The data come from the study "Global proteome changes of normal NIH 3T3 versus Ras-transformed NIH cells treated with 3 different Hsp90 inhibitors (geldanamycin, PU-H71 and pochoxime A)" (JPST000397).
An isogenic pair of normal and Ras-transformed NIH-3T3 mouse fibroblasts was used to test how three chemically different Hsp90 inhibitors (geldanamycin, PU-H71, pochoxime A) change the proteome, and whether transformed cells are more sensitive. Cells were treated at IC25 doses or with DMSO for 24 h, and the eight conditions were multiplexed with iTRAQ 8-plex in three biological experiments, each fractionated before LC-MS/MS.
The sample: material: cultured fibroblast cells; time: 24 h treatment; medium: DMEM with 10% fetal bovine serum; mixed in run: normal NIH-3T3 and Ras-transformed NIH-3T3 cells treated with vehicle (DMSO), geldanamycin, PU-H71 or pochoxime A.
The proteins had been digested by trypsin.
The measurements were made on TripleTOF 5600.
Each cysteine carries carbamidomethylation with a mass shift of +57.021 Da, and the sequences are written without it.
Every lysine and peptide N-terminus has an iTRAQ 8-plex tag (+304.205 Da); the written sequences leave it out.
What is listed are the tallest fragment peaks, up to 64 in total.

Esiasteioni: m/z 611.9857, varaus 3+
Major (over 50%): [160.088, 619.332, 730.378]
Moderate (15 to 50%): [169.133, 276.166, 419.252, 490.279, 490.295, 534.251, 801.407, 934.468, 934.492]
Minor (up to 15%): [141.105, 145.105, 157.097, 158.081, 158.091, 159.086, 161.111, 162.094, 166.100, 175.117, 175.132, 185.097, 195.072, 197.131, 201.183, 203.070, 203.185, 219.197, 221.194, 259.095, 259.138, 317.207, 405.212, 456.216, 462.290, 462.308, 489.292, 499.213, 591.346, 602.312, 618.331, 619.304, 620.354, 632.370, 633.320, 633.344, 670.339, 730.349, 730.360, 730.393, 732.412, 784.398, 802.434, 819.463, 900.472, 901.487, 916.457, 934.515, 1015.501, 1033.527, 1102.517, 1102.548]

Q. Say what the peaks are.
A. y1 (175.117); y2 (276.166); y3 (405.212); y4 (534.251); y5 (633.320); y6 (730.378); y7 (801.407); y8 (900.472); y9 (1015.501); y10 (1102.548); b1 (419.252); b2 (490.295); b3 (619.332); b4 (732.412); b5 (819.463); b6 (934.468); b7 (1033.527); y1-NH3 (158.091); y2-NH3 (259.138); y7-NH3 (784.398); b3-NH3 (602.312); b5-NH3 (802.434); b6-H2O (916.457); a2 (462.290); a3 (591.346)

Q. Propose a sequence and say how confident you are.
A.
1. NAEISDVAPVEETR [high, 99%]

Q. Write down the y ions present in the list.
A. y1, y2, y3, y4, y5, y6, y7, y8, y9 and y10.

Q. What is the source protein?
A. Guanine nucleotide-binding protein-like 3 (Gnl3, Q8CI11), residues 489 to 502.

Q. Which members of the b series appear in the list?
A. b1, b2, b3, b4, b5, b6 and b7.